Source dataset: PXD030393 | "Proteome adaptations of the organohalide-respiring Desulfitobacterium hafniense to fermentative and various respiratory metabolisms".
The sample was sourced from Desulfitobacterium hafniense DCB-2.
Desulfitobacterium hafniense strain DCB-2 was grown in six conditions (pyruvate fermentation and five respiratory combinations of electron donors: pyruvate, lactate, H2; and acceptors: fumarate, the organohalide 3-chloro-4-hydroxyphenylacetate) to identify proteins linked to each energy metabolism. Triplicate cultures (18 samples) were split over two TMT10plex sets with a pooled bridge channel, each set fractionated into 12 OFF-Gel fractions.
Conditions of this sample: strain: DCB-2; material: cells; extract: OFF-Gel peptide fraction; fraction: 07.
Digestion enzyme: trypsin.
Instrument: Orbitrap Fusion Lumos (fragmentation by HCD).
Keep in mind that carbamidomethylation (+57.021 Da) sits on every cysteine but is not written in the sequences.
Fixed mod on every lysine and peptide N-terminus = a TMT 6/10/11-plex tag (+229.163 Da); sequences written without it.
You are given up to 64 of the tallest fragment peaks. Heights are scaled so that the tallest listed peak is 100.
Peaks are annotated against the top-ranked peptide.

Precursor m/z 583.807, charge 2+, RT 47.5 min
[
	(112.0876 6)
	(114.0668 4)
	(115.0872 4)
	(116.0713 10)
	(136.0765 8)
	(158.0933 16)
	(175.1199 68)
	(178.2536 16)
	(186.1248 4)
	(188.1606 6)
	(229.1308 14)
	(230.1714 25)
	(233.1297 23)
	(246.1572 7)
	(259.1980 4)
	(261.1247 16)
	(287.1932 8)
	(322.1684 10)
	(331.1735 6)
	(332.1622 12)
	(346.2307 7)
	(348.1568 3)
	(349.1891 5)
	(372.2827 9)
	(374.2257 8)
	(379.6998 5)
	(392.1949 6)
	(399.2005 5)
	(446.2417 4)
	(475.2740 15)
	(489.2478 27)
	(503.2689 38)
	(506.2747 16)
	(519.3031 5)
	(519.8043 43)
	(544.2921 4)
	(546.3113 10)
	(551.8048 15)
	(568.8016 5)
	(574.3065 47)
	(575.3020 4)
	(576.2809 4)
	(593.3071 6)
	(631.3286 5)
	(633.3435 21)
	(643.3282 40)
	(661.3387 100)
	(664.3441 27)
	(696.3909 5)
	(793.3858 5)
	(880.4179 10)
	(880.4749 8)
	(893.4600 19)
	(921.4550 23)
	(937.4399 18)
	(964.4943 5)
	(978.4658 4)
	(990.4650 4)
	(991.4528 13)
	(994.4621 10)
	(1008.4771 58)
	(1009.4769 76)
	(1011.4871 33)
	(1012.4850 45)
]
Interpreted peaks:
* 661.3387 = b5
* 175.1199 = y1
* 574.3065 = b4
* 643.3282 = b5-18
* 503.2689 = b3
* 489.2478 = y4-17
* 664.3441 = y6
* 230.1714 = cleaved tag
* 921.4550 = b7
* 233.1297 = internal PY-28
* 633.3435 = a5
* 893.4600 = a7
* 158.0933 = y1-17
* 261.1247 = internal PY
* 506.2747 = y4
* 475.2740 = a3
* 229.1308 = y2-17
* 332.1622 = internal PYA
* 546.3113 = a4
* 880.4179 = y8
* 136.0765 = imm(Y)
* 287.1932 = b1
* 374.2257 = b2
* 246.1572 = y2
* 346.2307 = a2
* 112.0876 = imm(R-17)
* 593.3071 = y5
* 392.1949 = y3-17
* 793.3858 = y7
* 576.2809 = y5-17
* 259.1980 = a1
* 348.1568 = internal SPY
Best candidate: GSEASPYAR
ID confidence: confident, 99%
Mods: only the fixed ones | Molecular formula: C47[13C]4H80N13[15N]O17 | Calculated monoisotopic mass: 1165.5930 Da | Intensity explained: 59% | Bond coverage: 7 of 8 | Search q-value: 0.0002 | Source protein: Polynucleotide adenylyltransferase region (Dhaf_3428, B8FPL4) | Taxon: Desulfitobacterium hafniense | Order not fixed by the main ion series: P6-Y7